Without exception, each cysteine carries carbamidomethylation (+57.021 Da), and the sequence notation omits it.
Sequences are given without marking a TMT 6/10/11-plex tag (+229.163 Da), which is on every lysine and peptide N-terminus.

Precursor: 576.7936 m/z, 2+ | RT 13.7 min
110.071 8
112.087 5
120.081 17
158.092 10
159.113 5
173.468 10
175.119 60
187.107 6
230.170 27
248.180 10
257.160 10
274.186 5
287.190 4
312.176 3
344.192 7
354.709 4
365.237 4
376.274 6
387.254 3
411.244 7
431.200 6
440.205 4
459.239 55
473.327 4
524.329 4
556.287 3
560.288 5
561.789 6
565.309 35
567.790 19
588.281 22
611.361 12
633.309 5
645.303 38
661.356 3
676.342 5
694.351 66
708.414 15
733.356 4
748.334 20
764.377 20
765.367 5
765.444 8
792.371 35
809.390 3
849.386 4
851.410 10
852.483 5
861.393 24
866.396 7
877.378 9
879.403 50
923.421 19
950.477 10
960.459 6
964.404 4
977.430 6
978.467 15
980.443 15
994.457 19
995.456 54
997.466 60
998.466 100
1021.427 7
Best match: GGDEGFSVR
Probability correct: 0.99
Modifications: only the fixed ones
Elemental formula: C46[13C]4H78N13[15N]O17
Calculated mass: 1151.5774 Da
Bond coverage: 7 of 8
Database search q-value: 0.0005
From protein: Protein PAL1 (CTHT_0007960, G0RZX4)
Taxon: Chaetomium thermophilum
Residues whose order the peaks leave open: G2-D3
Fragment matches: y1 (175.119), y2 (274.186), y5 (565.309), y6 (694.351), y8 (866.396), b1 (287.190), b3 (459.239), b4 (588.281), b5 (645.303), b6 (792.371), b7 (879.403), b8 (978.467), y1-NH3 (158.092), y2-NH3 (257.160), y3-NH3 (344.192), y6-H2O (676.342), b7-H2O (861.393), b8-H2O (960.459), a4 (560.288), a6 (764.377), a7 (851.410), a8 (950.477), precursor-H2O++ (567.790), internal SV-CO (159.113), internal SV (187.107), imm. R-NH3 (112.087), imm. F (120.081), tag ion (230.170)

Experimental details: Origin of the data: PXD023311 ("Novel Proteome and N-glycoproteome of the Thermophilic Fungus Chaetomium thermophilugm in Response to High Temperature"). The sample was taken from Thermochaetoides thermophila. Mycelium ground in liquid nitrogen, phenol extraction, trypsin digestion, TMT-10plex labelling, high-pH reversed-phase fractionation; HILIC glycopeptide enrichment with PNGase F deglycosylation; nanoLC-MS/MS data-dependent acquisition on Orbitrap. Experimental condition: strain: CGMCC 3.17990; material: mycelium; medium: CCM medium; time: 3 days growth; temperature: 30, 50 and 55 °C mixed in one TMT set; fraction: 5. Digestion of the proteins employed trypsin. Precursors were fragmented using HCD; instrument: Q Exactive Plus.